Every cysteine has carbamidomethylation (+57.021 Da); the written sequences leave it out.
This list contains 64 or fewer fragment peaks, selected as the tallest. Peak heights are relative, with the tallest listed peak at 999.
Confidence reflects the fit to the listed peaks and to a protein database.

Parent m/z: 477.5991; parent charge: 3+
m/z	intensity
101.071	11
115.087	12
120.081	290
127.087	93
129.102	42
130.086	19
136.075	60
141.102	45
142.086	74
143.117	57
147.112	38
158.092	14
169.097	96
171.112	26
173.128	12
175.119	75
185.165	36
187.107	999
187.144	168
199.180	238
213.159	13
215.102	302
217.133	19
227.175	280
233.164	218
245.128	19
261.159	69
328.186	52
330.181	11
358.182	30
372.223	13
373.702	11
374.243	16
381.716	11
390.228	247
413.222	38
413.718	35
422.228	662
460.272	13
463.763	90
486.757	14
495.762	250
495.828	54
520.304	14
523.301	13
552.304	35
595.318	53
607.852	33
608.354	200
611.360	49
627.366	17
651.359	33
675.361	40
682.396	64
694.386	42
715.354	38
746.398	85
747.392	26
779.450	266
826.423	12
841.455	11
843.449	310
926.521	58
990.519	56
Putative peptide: DVILFPAM[Oxidation]RPQK
Assignment confidence: 99%
Lower-ranked matches: none found
Elemental formula: C65H107N17O17S
Error: +0.2 ppm
Explained intensity: 81%
Backbone bonds with an ion: 8 of 11
Neutral mass: 1429.775 Da
Peaks accounted for: 101.071 Imm-Q, 120.081 Imm-F, 129.102 y1-18, 130.086 y1-17, 141.102 int(PA-28), 147.112 y1, 169.097 int(PA), 185.165 int(VI-28), 187.107 a2, 199.180 int(IL-28), 213.159 int(VI), 215.102 b2, 217.133 int(FP-28), 227.175 int(IL), 233.164 int(LF-28), 245.128 int(FP), 261.159 int(LF), 328.186 b3, 372.223 y3, 373.702 y6^2, 374.243 int(ILF), 390.228 y7-64^2, 413.718 y7-17^2, 422.228 y7^2, 463.763 y8-64^2, 495.762 y8^2, 520.304 y9-64^2, 552.304 y9^2, 611.360 y5-64, 675.361 y5, 682.396 y6-64, 746.398 y6, 779.450 y7-64, 826.423 y7-17, 843.449 y7, 926.521 y8-64, 990.519 y8

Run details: Digestion was done with trypsin. Acquisition was done on Q Exactive HF.